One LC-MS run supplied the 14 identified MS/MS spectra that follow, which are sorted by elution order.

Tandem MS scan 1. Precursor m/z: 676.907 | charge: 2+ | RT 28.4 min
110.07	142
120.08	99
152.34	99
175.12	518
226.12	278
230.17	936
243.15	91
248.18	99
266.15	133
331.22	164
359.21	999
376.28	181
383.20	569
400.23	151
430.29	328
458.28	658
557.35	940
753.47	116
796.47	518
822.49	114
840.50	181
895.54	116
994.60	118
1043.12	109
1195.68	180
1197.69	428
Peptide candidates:
1. (+229.16)-EVVPVSIPQR (99%)
Marked peaks:
- 175.12: y1
- 226.12: internal PQ
- 230.17: intact tag
- 331.22: a1
- 359.21: b1
- 383.20: y3-NH3
- 400.23: y3
- 430.29: a2
- 458.28: b2
- 557.35: b3
- 753.47: b5
- 796.47: y7
- 822.49: b6-H2O
- 840.50: b6
- 895.54: y8
- 994.60: y9

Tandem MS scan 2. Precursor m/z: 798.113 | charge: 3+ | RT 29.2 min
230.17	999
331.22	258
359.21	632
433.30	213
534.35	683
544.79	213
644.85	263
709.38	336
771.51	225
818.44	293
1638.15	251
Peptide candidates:
1. (+229.16)-EPC(+57.02)K(+229.16)DTVEIQTVTGK(+229.16) (90%)
Marked peaks:
- 230.17: intact tag
- 331.22: a1
- 359.21: b1
- 433.30: y2
- 534.35: y3
- 544.79: b5++
- 644.85: b7++
- 709.38: b8++

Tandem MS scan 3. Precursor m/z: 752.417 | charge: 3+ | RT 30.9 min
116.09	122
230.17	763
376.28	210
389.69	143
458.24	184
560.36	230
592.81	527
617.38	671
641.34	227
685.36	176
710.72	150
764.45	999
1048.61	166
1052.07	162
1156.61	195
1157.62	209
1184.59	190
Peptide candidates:
1. (+229.16)-GQMRPDAAQPPIFGPSK(+229.16) (90%)
Marked peaks:
- 230.17: intact tag
- 376.28: y1
- 560.36: y3
- 592.81: b9++
- 617.38: y4
- 641.34: b10++
- 685.36: b4-NH3
- 764.45: y5

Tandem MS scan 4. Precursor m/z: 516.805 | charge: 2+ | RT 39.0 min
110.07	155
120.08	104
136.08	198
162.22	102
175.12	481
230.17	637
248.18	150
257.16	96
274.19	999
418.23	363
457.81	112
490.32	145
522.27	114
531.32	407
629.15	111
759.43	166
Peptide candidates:
1. (+229.16)-GMILDVR (95%)
Marked peaks:
- 175.12: y1
- 230.17: intact tag
- 257.16: y2-NH3
- 274.19: y2
- 418.23: b2
- 531.32: b3
- 759.43: b5

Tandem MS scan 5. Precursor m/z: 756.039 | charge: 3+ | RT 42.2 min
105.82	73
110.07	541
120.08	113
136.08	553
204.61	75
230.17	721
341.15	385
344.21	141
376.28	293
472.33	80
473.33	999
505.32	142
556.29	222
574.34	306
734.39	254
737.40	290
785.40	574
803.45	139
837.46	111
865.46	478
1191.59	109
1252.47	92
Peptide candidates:
1. (+229.16)-ISGSYQYYFGHGGDEK(+229.16) (90%)
Marked peaks:
- 110.07: immonium H
- 120.08: immonium F
- 136.08: immonium Y
- 230.17: intact tag
- 376.28: y1
- 505.32: y2
- 574.34: b4
- 734.39: y5
- 737.40: b5
- 865.46: b6
- 1191.59: b8

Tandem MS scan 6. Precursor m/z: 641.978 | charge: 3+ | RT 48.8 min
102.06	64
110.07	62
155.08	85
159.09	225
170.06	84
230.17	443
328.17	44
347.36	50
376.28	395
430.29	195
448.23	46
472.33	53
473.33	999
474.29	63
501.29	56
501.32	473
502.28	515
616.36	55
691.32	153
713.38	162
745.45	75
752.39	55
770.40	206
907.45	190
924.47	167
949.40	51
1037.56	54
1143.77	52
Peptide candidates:
1. (+229.16)-ISAPFTEEENELC(+57.02)R (90%)
Marked peaks:
- 102.06: immonium E
- 230.17: intact tag
- 430.29: b2
- 448.23: y3
- 473.33: a3
- 501.32: b3
- 691.32: y5
- 745.45: b5
- 949.40: y7
Probably mixed in: (+229.16)-TGNPNGPGLVEWPK(+229.16) (3+), giving y1 376.28, b3 502.28, b5 713.38, b6 770.40, b8 924.47, b9 1037.56

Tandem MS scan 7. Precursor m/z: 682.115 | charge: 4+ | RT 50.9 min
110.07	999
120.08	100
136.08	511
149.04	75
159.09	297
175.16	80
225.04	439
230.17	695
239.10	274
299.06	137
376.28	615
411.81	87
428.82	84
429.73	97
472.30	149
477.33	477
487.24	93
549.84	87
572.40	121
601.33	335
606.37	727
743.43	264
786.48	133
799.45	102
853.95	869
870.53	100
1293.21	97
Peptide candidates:
1. (+229.16)-GVEAK(+229.16)PGMSFEDYIHETK(+229.16) (90%)
Marked peaks:
- 110.07: immonium H
- 120.08: immonium F
- 136.08: immonium Y
- 230.17: intact tag
- 376.28: y1
- 472.30: b5++
- 477.33: y2
- 606.37: y3
- 743.43: y4
- 853.95: b12++

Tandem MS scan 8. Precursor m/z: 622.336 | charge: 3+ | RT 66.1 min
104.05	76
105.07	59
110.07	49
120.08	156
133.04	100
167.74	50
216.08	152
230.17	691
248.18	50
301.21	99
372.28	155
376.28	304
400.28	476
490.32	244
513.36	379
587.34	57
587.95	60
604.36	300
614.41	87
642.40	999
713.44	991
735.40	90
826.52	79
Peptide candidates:
1. (+229.16)-AVLEALGSC(+57.02)MNNK(+229.16) (99%)
Marked peaks:
- 104.05: immonium M
- 133.04: immonium C(cam)
- 230.17: intact tag
- 301.21: b1
- 372.28: a2
- 376.28: y1
- 400.28: b2
- 490.32: y2
- 513.36: b3
- 587.34: y3-NH3
- 604.36: y3
- 614.41: a4
- 642.40: b4
- 713.44: b5
- 735.40: y4
- 826.52: b6

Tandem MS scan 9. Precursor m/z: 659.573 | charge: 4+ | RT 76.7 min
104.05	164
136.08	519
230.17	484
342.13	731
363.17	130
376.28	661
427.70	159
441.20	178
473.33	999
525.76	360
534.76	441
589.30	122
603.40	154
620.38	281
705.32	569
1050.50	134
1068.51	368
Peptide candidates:
1. (+229.16)-DAHGDEITPEDVMSAAMYPK(+229.16) (90%)
Marked peaks:
- 104.05: immonium M
- 136.08: immonium Y
- 230.17: intact tag
- 342.13: internal PED
- 363.17: b5++
- 376.28: y1
- 427.70: b6++
- 441.20: internal PEDV
- 473.33: y2
- 525.76: b8-H2O++
- 534.76: b8++
- 705.32: b11++
- 1050.50: b8-H2O
- 1068.51: b8

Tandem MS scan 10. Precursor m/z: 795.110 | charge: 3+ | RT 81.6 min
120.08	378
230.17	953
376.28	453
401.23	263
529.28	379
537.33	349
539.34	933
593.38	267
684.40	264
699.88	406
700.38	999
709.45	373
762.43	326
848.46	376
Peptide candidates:
1. (+229.16)-TRPTDQELLDLYGLYK(+229.16) (90%)
Marked peaks:
- 230.17: intact tag
- 376.28: y1
- 529.28: b7++
- 539.34: y2
- 699.88: b10++
- 709.45: y4

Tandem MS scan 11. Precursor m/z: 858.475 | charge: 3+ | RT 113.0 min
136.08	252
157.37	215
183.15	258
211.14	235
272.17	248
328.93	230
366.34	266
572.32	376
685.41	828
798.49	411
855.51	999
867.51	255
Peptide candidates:
1. (+229.16)-EVNLLGLPLSDYYIQSPVAPR (90%)
Marked peaks:
- 136.08: immonium Y
- 183.15: internal LP-CO
- 211.14: internal LP
- 272.17: y2
- 572.32: b3
- 685.41: b4
- 798.49: b5
- 855.51: b6
- 867.51: y8

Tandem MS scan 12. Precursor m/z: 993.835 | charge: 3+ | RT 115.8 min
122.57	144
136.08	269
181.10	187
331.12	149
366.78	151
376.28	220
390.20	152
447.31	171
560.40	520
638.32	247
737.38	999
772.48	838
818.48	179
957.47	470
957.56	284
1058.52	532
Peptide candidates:
1. (+229.16)-C(+57.02)TFVYGTPTMYIDMLGQPDLAK(+229.16) (90%)
Marked peaks:
- 136.08: immonium Y
- 376.28: y1
- 390.20: b1
- 447.31: y2
- 560.40: y3
- 638.32: b3
- 737.38: b4
- 772.48: y5
- 957.47: b6
- 957.56: y7
- 1058.52: b7

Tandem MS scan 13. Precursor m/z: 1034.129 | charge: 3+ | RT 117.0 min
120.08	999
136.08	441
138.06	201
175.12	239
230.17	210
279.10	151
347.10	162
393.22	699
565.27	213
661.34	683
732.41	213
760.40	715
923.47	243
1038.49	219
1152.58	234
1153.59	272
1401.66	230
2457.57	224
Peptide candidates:
1. (+229.16)-ETSNVYDGSAFC(+57.02)ADMAVQNFVGDAFR (90%)
Marked peaks:
- 120.08: immonium F
- 136.08: immonium Y
- 175.12: y1
- 230.17: intact tag
- 279.10: internal YD
- 347.10: internal C(+57.02)AD
- 393.22: y3
- 565.27: y5
- 661.34: b4
- 732.41: a5
- 760.40: b5
- 923.47: b6
- 1038.49: b7
- 1152.58: y10
- 1153.59: y10 M+1

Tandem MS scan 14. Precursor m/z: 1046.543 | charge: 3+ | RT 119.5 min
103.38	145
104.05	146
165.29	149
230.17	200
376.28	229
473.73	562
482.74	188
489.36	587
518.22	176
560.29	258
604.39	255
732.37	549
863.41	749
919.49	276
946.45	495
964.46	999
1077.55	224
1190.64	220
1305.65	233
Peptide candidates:
1. (+229.16)-TNDATMTILDIGLPTGFDIDEADLK(+229.16) (90%)
Marked peaks:
- 104.05: immonium M
- 230.17: intact tag
- 376.28: y1
- 489.36: y2
- 518.22: internal PTGFD
- 560.29: b3
- 604.39: y3
- 732.37: b5
- 863.41: b6
- 919.49: y6
- 946.45: b7-H2O
- 964.46: b7
- 1077.55: b8
- 1190.64: b9
- 1305.65: b10

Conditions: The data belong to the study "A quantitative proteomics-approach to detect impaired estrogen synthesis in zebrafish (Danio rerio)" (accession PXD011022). Sample from Danio rerio. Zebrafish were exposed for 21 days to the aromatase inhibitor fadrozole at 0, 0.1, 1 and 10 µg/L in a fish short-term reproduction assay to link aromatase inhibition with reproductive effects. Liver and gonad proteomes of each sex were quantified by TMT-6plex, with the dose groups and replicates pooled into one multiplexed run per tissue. The sample: material: liver; time: 21 days exposure. Peptides were produced with trypsin as the protease. Measured on Q Exactive.